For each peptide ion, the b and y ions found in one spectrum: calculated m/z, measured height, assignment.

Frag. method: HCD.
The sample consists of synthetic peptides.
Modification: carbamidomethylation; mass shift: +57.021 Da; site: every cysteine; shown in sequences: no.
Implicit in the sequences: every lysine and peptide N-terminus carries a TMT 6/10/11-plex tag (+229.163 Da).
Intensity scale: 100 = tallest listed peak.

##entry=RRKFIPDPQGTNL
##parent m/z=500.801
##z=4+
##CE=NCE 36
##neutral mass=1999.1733
[132.102, 6%] = y1
[246.145, 3%] = y2
[419.617, 1%] = b6 3+
[457.959, 100%] = b7 3+
[490.310, 5%] = b8 3+
[532.996, 13%] = b9 3+
[552.003, 11%] = b10 3+
[585.686, 2%] = b11 3+
[623.700, 10%] = b12 3+
[686.435, 49%] = b7 2+
[734.961, 1%] = b8 2+
[798.991, 1%] = b9 2+
[827.501, 2%] = b10 2+

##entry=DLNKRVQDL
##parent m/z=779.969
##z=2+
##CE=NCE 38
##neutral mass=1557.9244
[132.102, 1%] = y1
[345.197, 46%] = b1
[375.187, 1%] = y3
[458.281, 9%] = b2
[465.295, 3%] = b4 2+
[494.311, 3%] = y6 2+
[543.345, 29%] = b5 2+
[551.333, 28%] = y7 2+
[572.324, 9%] = b3
[592.879, 7%] = b6 2+
[607.875, 69%] = y8 2+
[630.357, 6%] = y5
[656.909, 20%] = b7 2+
[714.422, 100%] = b8 2+
[987.615, 2%] = y6
[1101.658, 8%] = y7
[1214.742, 13%] = y8

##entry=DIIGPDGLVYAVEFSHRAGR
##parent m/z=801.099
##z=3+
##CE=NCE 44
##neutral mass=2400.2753
[175.119, 19%] = y1
[232.140, 5%] = y2
[298.672, 5%] = y5 2+
[303.178, 15%] = y3
[342.188, 3%] = y6 2+
[345.197, 100%] = b1
[415.723, 10%] = y7 2+
[458.281, 68%] = b2
[459.279, 12%] = y4
[571.365, 68%] = b3
[596.338, 3%] = y5
[628.387, 47%] = b4
[646.828, 4%] = y11 2+
[683.370, 4%] = y6
[781.415, 14%] = y14 2+
[830.438, 4%] = y7
[840.466, 24%] = b6
[887.455, 3%] = y16 2+
[897.488, 63%] = b7
[959.481, 3%] = y8
[972.508, 3%] = y18 2+
[1010.572, 25%] = b8
[1109.640, 6%] = b9
[1129.586, 3%] = y10
[1292.649, 5%] = y11

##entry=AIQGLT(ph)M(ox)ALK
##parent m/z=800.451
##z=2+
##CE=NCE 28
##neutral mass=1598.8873
[301.207, 66%] = b1
[376.276, 100%] = y1
[414.291, 83%] = b2
[489.360, 31%] = y2
[542.350, 61%] = b3
[560.397, 28%] = y3
[599.371, 26%] = b4
[650.351, 6%] = y9 2+
[707.432, 86%] = y4
[712.456, 38%] = b5
[888.446, 6%] = y5
[893.469, 4%] = b6
[1058.552, 10%] = y7
[1111.542, 5%] = b8
[1224.626, 9%] = b9

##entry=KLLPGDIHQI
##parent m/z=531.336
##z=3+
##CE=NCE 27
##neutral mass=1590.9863
[260.160, 14%] = y2
[294.218, 1%] = b1 2+
[350.760, 3%] = b2 2+
[397.219, 7%] = y3
[407.302, 22%] = b3 2+
[510.303, 18%] = y4
[541.852, 100%] = b6 2+
[598.394, 36%] = b7 2+
[666.924, 35%] = b8 2+
[779.405, 4%] = y7
[813.596, 1%] = b3
[1195.781, 2%] = b7

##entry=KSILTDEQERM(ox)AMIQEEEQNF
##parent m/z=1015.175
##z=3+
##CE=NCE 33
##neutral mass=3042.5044
[166.086, 45%] = y1
[280.129, 64%] = y2
[294.218, 3%] = b1 2+
[337.734, 7%] = b2 2+
[394.276, 31%] = b3 2+
[408.188, 17%] = y3
[450.818, 37%] = b4 2+
[501.342, 10%] = b5 2+
[537.230, 5%] = y4
[558.855, 99%] = b6 2+
[587.428, 28%] = b1
[623.376, 28%] = b7 2+
[674.460, 10%] = b2
[687.406, 20%] = b8 2+
[751.927, 23%] = b9 2+
[787.544, 15%] = b3
[829.978, 38%] = b10 2+
[900.628, 10%] = b4
[903.495, 16%] = b11 2+
[939.014, 20%] = b12 2+
[1001.676, 5%] = b5
[1004.534, 100%] = b13 2+
[1061.076, 97%] = b14 2+
[1116.703, 39%] = b6
[1125.105, 66%] = b15 2+
[1189.627, 41%] = b16 2+
[1254.148, 42%] = b17 2+
[1318.669, 43%] = b18 2+
[1382.698, 10%] = b19 2+
[1502.847, 5%] = b9

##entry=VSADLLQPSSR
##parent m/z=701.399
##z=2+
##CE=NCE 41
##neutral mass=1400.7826
[175.119, 29%] = y1
[262.151, 7%] = y2
[329.239, 25%] = b1
[349.183, 2%] = y3
[416.271, 14%] = b2
[446.236, 31%] = y4
[487.308, 7%] = b3
[574.294, 7%] = y5
[602.335, 100%] = b4
[687.378, 9%] = y6
[715.419, 59%] = b5
[800.462, 63%] = y7
[828.503, 28%] = b6
[915.489, 7%] = y8
[956.561, 12%] = b7
[986.527, 5%] = y9
[1073.559, 26%] = y10